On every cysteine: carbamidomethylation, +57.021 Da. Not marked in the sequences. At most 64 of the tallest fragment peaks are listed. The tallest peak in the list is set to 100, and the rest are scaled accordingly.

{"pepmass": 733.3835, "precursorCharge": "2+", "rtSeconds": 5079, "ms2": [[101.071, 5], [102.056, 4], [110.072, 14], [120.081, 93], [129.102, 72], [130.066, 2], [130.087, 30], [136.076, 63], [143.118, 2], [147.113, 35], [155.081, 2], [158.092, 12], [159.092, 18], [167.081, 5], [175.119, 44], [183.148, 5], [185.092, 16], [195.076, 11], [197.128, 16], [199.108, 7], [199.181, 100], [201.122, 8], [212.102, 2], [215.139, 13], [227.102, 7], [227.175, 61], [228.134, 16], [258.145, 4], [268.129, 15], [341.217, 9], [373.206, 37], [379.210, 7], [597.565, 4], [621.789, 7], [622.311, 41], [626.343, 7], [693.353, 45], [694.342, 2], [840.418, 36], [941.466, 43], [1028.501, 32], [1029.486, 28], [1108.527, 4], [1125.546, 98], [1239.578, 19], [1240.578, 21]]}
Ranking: {"LLNPSTFAGWFGR": "99%"}
Precursor error: +0.7 ppm; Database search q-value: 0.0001; Precursor neutral mass: 1464.752 Da; Order not fixed by the main ion series: G9-W10, F11-G12
What each peak is: 199.181 [a2], 1125.546 [y10], 120.081 [immonium F], 227.175 [b2], 693.353 [y6], 175.119 [y1], 941.466 [y8], 622.311 [y5], 840.418 [y7], 1028.501 [y9], 1240.578 [y11 iso1], 1239.578 [y11], 159.092 [immonium W], 185.092 [internal PS], 228.134 [internal LN], 158.092 [y1-NH3], 341.217 [b3], 626.343 [b6], 379.210 [y3], 167.081 [internal PS-H2O], 1108.527 [y10-NH3], 212.102 [internal NP]

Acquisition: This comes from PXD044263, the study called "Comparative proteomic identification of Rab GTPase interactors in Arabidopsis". Sample source (organism): Arabidopsis thaliana. Cleaved with trypsin. Which instrument? Q Exactive.